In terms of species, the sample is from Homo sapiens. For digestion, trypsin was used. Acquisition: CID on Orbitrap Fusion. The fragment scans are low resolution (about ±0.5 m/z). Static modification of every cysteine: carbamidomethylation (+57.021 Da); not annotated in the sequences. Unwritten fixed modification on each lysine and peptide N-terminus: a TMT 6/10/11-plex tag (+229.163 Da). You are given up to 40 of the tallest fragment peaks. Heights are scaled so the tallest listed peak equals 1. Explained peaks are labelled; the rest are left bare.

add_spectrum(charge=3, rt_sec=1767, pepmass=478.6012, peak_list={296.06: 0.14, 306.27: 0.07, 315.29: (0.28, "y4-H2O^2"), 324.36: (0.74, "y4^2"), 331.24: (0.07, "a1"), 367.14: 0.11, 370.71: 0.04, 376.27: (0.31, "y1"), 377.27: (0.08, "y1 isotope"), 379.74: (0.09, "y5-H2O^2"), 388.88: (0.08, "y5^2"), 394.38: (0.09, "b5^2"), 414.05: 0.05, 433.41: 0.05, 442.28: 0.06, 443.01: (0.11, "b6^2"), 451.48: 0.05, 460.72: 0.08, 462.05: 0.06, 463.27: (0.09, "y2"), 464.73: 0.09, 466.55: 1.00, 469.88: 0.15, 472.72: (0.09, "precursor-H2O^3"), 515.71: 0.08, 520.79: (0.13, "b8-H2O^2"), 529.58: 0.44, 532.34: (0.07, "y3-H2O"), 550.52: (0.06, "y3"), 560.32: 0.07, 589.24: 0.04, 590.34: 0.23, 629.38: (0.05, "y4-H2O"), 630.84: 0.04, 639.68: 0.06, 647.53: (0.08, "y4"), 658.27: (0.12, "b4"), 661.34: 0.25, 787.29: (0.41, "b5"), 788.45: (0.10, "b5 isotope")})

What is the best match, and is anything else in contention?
{"EAVEEPSSK": "near certain, 99%"}

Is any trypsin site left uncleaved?
The peptide contains none.

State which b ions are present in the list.
b4, b5 and b6.